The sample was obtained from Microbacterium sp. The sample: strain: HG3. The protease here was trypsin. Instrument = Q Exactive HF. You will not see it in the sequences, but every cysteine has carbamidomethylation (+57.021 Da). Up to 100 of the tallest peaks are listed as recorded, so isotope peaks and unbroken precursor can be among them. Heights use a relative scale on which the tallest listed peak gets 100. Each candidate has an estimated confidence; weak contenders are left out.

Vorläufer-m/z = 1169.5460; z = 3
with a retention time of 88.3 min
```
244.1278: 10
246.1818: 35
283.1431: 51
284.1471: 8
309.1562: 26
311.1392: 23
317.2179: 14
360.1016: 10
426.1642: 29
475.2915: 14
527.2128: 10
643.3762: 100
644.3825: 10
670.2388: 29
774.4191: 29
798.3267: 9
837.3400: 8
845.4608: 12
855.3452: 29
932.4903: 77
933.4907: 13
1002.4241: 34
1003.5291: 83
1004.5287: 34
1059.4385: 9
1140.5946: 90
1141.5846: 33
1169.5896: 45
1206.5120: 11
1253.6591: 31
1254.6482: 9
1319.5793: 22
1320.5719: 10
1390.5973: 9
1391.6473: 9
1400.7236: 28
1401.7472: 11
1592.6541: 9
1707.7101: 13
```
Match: FYDEDKGFGFIASDDGQDVFLHASAMPAGTAVK (high)
Calculated monoisotopic mass: 3505.6136 Da; Precursor error: +0.7 ppm; Bonds covered: 21 of 32; Precursor neutral mass: 3505.616 Da
Interpreted peaks:
ion	m/z
int(DK)	244.1278
y2	246.1818
a2	283.1431
a2 M+1	284.1471
b2	311.1392
y3	317.2179
int(DED)	360.1016
b3	426.1642
y5	475.2915
y7	643.3762
y7 M+1	644.3825
b5	670.2388
y8	774.4191
b6	798.3267
b7-H2O	837.3400
y9	845.4608
b7	855.3452
y10	932.4903
y10 M+1	933.4907
b8	1002.4241
y11	1003.5291
y11 M+1	1004.5287
b9	1059.4385
y12	1140.5946
b10	1206.5120
y13	1253.6591
b11	1319.5793
b11 M+1	1320.5719
y14	1400.7236
b15	1707.7101